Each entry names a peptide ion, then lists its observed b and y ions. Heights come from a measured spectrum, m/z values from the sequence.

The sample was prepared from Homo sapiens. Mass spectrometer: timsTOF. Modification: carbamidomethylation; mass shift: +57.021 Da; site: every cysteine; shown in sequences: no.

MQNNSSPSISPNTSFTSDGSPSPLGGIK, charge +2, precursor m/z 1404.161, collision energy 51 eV
488.192 75 b4
584.377 87 y6
662.256 100 b6
768.461 47 y8
959.425 53 b9
1114.574 39 y12
1215.622 55 y13
1550.770 30 y16

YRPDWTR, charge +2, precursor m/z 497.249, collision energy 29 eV
320.172 19 b2
462.246 77 y3
532.251 26 b4
577.273 23 y4
674.326 100 y5
718.331 23 b5
819.378 20 b6

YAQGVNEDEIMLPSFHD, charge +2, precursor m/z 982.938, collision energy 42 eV
271.104 70 y2
363.166 34 b3
418.172 27 y3
420.188 45 b4
505.204 34 y4
519.256 24 b5
602.257 100 y5
633.299 19 b6
715.341 33 y6
762.342 20 b7
846.381 26 y7
877.369 21 b8
959.466 25 y8
1006.411 43 b9
1119.495 20 b10
1203.535 23 y10
1250.536 38 b11
1363.620 11 b12
1446.621 12 y12
1602.710 39 y14

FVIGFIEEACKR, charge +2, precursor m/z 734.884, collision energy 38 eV
247.144 34 b2
417.250 62 b4
463.245 49 y3
534.282 45 y4
564.318 25 b5
663.324 45 y5
677.402 45 b6
792.367 100 y6
905.451 63 y7
1052.519 40 y8
1109.541 91 y9
1222.625 52 y10

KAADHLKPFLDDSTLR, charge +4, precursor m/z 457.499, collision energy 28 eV
271.176 54 b3
288.203 100 y2
389.251 66 y3
476.283 35 y4
504.785 86 b9++
523.262 34 b5
561.327 59 b10++
591.310 44 y5
636.346 93 b6
676.354 51 b12++
706.337 61 y6
721.394 98 y12++
764.441 64 b7
770.394 31 b14++
814.426 58 y14++
819.421 45 y7
966.489 40 y8
1236.674 37 b11

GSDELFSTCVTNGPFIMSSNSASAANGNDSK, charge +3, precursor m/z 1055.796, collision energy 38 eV
389.130 50 b4
463.215 37 y4
502.214 22 b5
520.236 21 y5
568.252 63 y12++
611.768 23 y13++
634.279 36 y6
649.283 30 b6
655.284 100 y14++
705.316 26 y7
720.805 65 y15++
736.315 59 b7
776.353 46 y8
777.347 39 y16++
837.362 21 b8
863.385 25 y9
899.407 74 y18++
927.918 33 y19++
934.422 34 y10
984.939 16 y20++
997.393 25 b9
1021.454 41 y11
1035.463 24 y21++
1135.497 20 y12
1165.013 82 y23++
1215.537 18 y24++
1222.529 36 y13
1259.053 17 y25++
1309.562 14 y14
1311.552 20 b12
1332.587 44 y26++
1440.602 16 y15

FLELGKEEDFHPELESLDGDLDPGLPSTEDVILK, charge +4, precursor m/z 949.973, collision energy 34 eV
260.197 10 y2
472.349 9 y4
501.279 59 y9++
503.286 13 b4
557.821 16 y10++
560.308 4 b5
587.376 4 y5
634.858 100 y12++
692.372 16 y13++
716.419 4 y6
748.914 6 y14++
817.445 5 b7
817.467 6 y7
904.499 6 y8
907.436 6 b15++
946.488 13 b8
950.952 10 b16++
1001.551 22 y9
1007.494 12 b17++
1061.515 5 b9
1065.007 11 b18++
1093.518 8 b19++
1114.635 4 y10
1151.031 12 b20++
1171.657 11 y11
1207.573 24 b21++
1208.583 14 b10
1265.087 34 b22++
1268.710 5 y12
1342.124 14 b24++
1383.737 8 y13
1398.666 22 b25++
1571.738 6 b13

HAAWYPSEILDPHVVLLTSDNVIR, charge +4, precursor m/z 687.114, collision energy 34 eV
280.140 16 b3
288.203 20 y2
387.271 16 y3
466.220 19 b4
471.709 11 b8++
501.314 46 y4
584.793 34 b10++
616.341 53 y5
629.283 66 b5
683.396 26 y12++
703.373 96 y6
731.922 100 y13++
759.362 21 b13++
789.436 22 y14++
804.421 61 y7
808.896 10 b14++
813.368 17 b7
845.978 11 y15++
858.431 30 b15++
902.520 31 y16++
914.973 14 b16++
917.505 19 y8
942.410 20 b8
967.041 12 y17++
971.515 29 b17++
1010.557 15 y18++
1030.589 12 y9
1055.495 11 b9
1059.084 33 y19++
1129.658 12 y10
1228.726 8 y11
1233.655 16 y21++
1283.605 7 b11
1365.785 27 y12
1462.838 13 y13

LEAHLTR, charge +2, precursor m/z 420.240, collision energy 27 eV
243.134 25 b2
276.167 15 y2
314.171 35 b3
526.310 26 y4
564.314 100 b5
597.347 24 y5
665.362 14 b6

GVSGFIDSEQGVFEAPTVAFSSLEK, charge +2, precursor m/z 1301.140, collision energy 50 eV
563.304 69 y5
676.330 87 b7
710.372 96 y6
763.362 37 b8
781.409 80 y7
892.405 35 b9
981.525 79 y9
1020.463 82 b10
1077.485 46 b11
1078.578 46 y10
1149.615 59 y11
1176.553 100 b12
1425.726 31 y13
1452.664 39 b14
1523.701 37 b15

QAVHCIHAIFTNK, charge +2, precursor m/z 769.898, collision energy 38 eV
261.156 49 y2
299.171 70 b3
362.203 51 y3
436.230 53 b4
509.272 100 y4
596.261 47 b5
622.356 39 y5
693.393 40 y6
709.345 49 b6
830.452 60 y7
846.404 27 b7
917.441 19 b8
943.536 37 y8
1030.525 25 b9
1103.567 19 y9
1240.625 47 y10
1339.694 19 y11
1392.684 33 b12

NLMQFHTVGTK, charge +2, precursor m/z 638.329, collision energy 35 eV
305.182 60 y3
359.175 11 b3
404.250 16 y4
487.233 16 b4
505.298 44 y5
634.302 16 b5
642.357 100 y6
771.361 31 b6
789.425 74 y7
872.408 37 b7
917.484 26 y8
971.477 47 b8
1028.498 27 b9
1048.524 40 y9
1129.546 13 b10
1161.609 44 y10

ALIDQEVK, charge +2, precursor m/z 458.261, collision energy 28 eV
246.181 4 y2
375.224 3 y3
413.239 4 b4
503.282 16 y4
541.298 5 b5
618.309 65 y5
670.341 5 b6
731.393 100 y6
769.409 4 b7
844.477 6 y7